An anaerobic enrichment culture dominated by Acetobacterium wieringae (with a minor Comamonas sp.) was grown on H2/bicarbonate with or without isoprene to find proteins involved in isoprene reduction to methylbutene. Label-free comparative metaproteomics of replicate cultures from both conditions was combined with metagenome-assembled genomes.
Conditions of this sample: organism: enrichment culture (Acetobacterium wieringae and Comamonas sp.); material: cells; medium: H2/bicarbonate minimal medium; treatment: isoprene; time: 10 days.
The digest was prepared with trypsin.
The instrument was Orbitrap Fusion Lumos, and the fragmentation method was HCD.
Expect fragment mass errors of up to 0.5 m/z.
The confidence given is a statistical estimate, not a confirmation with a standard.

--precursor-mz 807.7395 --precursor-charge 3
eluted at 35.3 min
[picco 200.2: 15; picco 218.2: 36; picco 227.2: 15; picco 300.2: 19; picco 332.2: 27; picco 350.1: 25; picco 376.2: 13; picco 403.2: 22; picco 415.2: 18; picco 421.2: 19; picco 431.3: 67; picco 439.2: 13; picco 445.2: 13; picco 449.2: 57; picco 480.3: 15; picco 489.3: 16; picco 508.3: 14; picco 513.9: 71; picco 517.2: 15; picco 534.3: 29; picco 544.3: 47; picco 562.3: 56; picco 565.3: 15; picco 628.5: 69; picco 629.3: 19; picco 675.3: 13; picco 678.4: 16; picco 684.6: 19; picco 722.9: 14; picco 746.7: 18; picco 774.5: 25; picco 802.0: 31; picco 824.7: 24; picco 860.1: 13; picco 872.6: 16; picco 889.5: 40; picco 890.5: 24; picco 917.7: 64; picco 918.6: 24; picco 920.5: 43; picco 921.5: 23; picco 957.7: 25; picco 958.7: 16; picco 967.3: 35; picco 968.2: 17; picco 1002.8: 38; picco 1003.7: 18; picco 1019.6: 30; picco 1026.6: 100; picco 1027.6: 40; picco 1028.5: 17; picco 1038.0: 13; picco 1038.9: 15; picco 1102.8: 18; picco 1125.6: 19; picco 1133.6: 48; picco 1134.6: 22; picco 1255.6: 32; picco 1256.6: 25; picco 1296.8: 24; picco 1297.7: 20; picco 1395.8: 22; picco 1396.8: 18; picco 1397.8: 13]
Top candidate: ALADHGIEIVNYVHDADVAAEAK, 99%
Mods: none; Calculated monoisotopic mass: 2420.1972 Da; Bonds covered: 19 of 22; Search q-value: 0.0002; Order taken from the database: A1-L2, E8-I9, A22-K23
Fragment matches: 218.2: y2, 489.3: y5, 774.5: y8, 889.5: y9, 1026.6: y10, 513.9: y10^2+, 1125.6: y11, 376.2: y11^3+, 872.6: y16^2+, 957.7: y18^2+, 684.6: y19^3+, 722.9: y20^3+, 746.7: y21^3+, 508.3: b5, 565.3: b6, 678.4: b7, 920.5: b9, 1019.6: b10, 1133.6: b11, 1296.8: b12, 1395.8: b13, 824.7: b15^2+, 860.1: b16^2+, 917.7: b17^2+, 967.3: b18^2+, 1002.8: b19^2+, 1038.0: b20^2+, 1102.8: b21^2+, 200.2: y2-18, 480.3: a5, 802.0: precursor-18^3+, 890.5: y9 isotope, 921.5: b9 isotope, 1027.6: y10 isotope, 1134.6: b11 isotope, 1297.7: b12 isotope, 1396.8: b13 isotope